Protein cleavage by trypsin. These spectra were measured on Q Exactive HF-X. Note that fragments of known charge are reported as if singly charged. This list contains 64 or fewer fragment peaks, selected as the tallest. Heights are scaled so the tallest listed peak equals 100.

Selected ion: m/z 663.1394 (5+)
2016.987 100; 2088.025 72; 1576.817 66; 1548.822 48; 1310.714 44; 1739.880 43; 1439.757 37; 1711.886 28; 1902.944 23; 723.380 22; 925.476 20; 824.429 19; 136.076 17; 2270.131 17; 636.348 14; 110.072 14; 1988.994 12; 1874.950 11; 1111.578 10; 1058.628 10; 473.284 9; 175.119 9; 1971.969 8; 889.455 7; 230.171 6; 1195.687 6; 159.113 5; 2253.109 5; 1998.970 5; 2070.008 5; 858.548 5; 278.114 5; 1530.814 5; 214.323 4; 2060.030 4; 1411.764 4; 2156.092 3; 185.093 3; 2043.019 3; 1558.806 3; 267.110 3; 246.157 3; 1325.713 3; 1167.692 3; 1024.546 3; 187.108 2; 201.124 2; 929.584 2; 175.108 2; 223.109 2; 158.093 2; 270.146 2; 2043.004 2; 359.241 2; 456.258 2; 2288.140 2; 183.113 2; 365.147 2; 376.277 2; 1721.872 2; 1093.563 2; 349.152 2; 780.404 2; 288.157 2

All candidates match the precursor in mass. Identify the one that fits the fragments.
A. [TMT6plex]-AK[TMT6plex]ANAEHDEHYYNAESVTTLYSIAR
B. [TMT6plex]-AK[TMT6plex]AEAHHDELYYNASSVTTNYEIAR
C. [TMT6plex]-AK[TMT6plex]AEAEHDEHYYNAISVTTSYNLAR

C, i.e. [TMT6plex]-AK[TMT6plex]AEAEHDEHYYNAISVTTSYNLAR. Match counts for b and y ions: 5 for A, 5 for B and 22 for C.

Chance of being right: 0.99
Peak annotations:
ion	m/z
y1 +R	175.119
y2 +A	246.157
y3 +L	359.241
y4 +N	473.284
y5 +Y	636.348
y6 +S	723.380
y7 +T	824.429
y8 +T	925.476
y9 +V	1024.546
y10 +S	1111.578
b4	858.548
b5 +A	929.584
b6 +E	1058.628
b7 +H	1195.687
b8 +D	1310.714
b9 +E	1439.757
b10 +H	1576.817
b11 +Y	1739.880
b12 +Y	1902.944
b13 +N	2016.987
b14 +A	2088.025
b16 +IS	2288.140
y1-NH3	158.093
y4-NH3	456.258
y10-H2O	1093.563
b10-H2O	1558.806
b10-NH3++	780.404
b11-H2O	1721.872
b13-H2O	1998.970
b14-H2O	2070.008
b16-H2O	2270.131
a7	1167.692
a9	1411.764
a10	1548.822
a11	1711.886
a12	1874.950
a13	1988.994
a14	2060.030
int SV-CO	159.113
int IS-H2O	183.113
int SV	187.108
int IS	201.124
int EH	267.110
int SVT-H2O	270.146
int YN	278.114
int SVT	288.157
int YNA	349.152
int SYN	365.147
imm(H)	110.072
imm(Y)	136.076
intact tag	230.171